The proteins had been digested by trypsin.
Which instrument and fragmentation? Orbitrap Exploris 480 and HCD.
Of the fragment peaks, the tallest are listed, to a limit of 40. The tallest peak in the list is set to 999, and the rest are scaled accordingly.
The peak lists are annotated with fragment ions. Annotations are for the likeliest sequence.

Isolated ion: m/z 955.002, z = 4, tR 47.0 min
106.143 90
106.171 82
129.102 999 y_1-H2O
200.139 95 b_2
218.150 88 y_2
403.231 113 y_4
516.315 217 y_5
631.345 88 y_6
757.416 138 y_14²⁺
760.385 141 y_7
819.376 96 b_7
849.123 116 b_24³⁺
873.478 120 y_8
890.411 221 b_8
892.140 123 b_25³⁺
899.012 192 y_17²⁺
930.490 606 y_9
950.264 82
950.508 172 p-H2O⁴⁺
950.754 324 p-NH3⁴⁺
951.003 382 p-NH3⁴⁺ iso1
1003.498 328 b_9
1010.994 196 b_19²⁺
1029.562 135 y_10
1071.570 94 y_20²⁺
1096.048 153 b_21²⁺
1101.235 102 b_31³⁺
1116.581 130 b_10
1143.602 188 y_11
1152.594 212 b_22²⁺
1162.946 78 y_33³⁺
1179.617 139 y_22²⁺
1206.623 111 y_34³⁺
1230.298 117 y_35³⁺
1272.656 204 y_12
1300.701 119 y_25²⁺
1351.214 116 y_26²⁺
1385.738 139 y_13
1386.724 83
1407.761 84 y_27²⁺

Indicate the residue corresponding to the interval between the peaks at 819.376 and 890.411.
Gap of 71.035 observed, consistent with residue mass 71.037 for alanine (A).

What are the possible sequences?
1. KAMMEDIAILTGGKCITEDLGIKLENVGIEDLGQAK (confident)

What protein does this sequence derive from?
Chaperonin GroEL (groEL, B2UKV8), residues 285 to 320.

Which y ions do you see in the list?
y2, y4, y5, y6, y7, y8, y9, y10, y11, y12, y13, y14, y17, y20, y22, y25, y26, y27, y33, y34 and y35.